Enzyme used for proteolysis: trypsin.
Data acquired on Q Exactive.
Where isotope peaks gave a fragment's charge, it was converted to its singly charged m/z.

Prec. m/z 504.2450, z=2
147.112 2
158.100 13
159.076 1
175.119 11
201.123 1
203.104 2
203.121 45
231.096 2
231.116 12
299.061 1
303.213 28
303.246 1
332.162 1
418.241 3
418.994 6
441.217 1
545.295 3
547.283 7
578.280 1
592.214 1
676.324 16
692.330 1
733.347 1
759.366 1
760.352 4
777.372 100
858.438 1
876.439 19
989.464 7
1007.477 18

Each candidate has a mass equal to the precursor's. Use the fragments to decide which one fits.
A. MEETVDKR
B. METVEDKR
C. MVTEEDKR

It is C, MVTEEDKR. Looking at matched b and y ions, we get 4 for A, 5 for B and 9 for C.

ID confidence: very high, 99%
Identified fragments: y1 (175.12); y2 (303.21); y3 (418.24); y4 (547.28); y5 (676.32); y6 (777.37); y7 (876.44); b2 (231.12); b3 (332.16); y6-H2O (759.37); y6-NH3 (760.35); y7-H2O (858.44); a2 (203.12); prec (1007.48); internal VT (201.12); internal TE-CO (203.10); internal TE (231.10)